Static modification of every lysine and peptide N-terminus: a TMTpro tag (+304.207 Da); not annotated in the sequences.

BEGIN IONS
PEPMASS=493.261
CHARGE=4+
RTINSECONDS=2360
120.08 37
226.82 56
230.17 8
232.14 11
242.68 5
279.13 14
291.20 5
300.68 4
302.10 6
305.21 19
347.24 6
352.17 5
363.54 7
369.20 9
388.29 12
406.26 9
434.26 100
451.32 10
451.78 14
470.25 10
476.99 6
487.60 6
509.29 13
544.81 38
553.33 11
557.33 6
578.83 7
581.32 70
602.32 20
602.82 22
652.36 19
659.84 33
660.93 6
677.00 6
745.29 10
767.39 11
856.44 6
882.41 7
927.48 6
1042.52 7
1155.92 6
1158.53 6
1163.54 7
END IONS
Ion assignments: 232.14 is y2; 369.20 is y3; 470.25 is y4; 451.78 is y5²⁺; 509.29 is y6²⁺; 544.81 is y7²⁺; 363.54 is y7³⁺; 602.32 is y8²⁺; 659.84 is y9²⁺; 434.26 is b1; 581.32 is b2; 652.36 is b3; 767.39 is b4; 352.17 is y3-NH3; 406.26 is a1; 553.33 is a2; 302.10 is ADN(deam) internal; 120.08 is Imm-F; 305.21 is whole tag; 602.82 is y8²⁺ iso1
Ranking:
* EFADN(deam)ADKTHGR (very high, 99%)
PTMs: deamidation on N5
Chemical formula: C72[13C]14H134N20[15N]4O28
Theoretical neutral mass: 1969.0150 Da
Share of listed intensity explained: 69%
Backbone bonds with an ion: 10 of 11
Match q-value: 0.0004
Stretches of unproven order: G11-R12

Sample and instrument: The peptides come from proteins digested with trypsin. MS/MS acquired on Orbitrap Fusion Lumos.